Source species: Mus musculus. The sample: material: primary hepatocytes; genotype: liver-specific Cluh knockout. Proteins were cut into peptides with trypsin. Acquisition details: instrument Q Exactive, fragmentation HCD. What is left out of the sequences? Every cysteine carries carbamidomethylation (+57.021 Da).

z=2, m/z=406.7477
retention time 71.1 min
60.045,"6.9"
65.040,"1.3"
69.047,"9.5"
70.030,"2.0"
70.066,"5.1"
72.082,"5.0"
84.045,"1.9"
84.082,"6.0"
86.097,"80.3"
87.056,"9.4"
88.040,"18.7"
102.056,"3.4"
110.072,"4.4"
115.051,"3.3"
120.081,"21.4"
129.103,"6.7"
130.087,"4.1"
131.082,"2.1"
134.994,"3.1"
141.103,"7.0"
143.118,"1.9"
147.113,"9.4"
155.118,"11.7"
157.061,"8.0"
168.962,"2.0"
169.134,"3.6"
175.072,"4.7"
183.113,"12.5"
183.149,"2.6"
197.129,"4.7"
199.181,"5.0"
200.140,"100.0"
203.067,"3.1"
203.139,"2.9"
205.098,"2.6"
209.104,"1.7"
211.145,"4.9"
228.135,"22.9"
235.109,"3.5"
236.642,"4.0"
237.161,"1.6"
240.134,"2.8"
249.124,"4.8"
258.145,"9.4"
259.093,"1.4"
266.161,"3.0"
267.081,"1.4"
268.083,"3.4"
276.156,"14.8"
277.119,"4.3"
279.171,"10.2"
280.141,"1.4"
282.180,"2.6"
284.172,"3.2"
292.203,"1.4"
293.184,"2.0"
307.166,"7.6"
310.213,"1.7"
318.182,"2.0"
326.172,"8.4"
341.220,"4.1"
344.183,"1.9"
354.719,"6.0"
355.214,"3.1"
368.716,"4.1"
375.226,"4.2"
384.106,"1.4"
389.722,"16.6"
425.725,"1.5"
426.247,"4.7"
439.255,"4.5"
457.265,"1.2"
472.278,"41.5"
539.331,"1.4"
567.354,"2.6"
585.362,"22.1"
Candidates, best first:
  NILPVEK (98%)
Mods: none
Chemical formula: C37H65N9O11
Calculated mass: 811.4804 Da
Error: +0.6 ppm
Explained intensity: 63%
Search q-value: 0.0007
Precursor neutral mass: 811.481 Da
Marked peaks:
mz,ion
147.11,y(1)
276.16,y(2)
375.23,y(3)
472.28,y(4)
236.64,y(4)²⁺
585.36,y(5)
293.18,y(5)²⁺
228.14,b(2)
341.22,b(3)
129.10,y(1)-H2O
130.09,y(1)-NH3
258.15,y(2)-H2O
567.35,y(5)-H2O
87.06,a(1)
200.14,a(2)
169.13,internal PV-CO
183.15,internal LP-CO
197.13,internal PV
211.15,internal LP
310.21,internal LPV
326.17,internal PVE
439.26,internal LPVE
70.07,P immonium
72.08,V immonium
84.05,E-H2O immonium
84.08,K-NH3 immonium
86.10,L/I immonium
102.06,E immonium